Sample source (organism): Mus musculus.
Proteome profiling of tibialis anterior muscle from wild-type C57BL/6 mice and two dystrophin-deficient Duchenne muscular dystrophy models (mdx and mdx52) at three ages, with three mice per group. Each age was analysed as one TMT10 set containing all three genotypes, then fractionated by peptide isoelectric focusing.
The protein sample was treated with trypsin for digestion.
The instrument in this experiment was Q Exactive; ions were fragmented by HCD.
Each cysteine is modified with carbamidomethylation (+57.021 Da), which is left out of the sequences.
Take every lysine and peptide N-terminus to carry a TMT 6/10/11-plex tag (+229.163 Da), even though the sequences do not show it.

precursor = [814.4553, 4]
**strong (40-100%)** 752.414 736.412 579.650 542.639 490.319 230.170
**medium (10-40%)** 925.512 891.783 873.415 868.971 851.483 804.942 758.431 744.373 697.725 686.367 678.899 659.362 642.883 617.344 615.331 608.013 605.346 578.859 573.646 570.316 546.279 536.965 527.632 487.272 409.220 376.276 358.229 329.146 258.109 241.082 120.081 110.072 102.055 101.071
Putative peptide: NNIDKLE[Methyl]GDHQLIQEALVFDNK (0.85)
Precursor error: +0.2 ppm
From protein: Alpha-actinin-2 (Actn2, Q9JI91)
Location: 690-711
Species: Mus musculus
Precursor neutral mass: 3253.792 Da
Order not fixed by the main ion series: N1-D4, K5-L6, E7-G8, I13-Q14, E15-L17
Peak annotations:
101.071	Imm-Q
102.055	Imm-E
110.072	Imm-H
120.081	Imm-F
230.170	intact tag
258.109	internal-QE
329.146	internal-QEA
376.276	y1
490.319	y2
536.965	b10+++
578.859	b6++
579.650	b11+++
605.346	y3
617.344	b12+++
678.899	b8++
686.367	b4
697.725	b14+++
736.412	b9++
752.414	y4
804.942	b10++
851.483	y5
868.971	b11++
925.512	b12++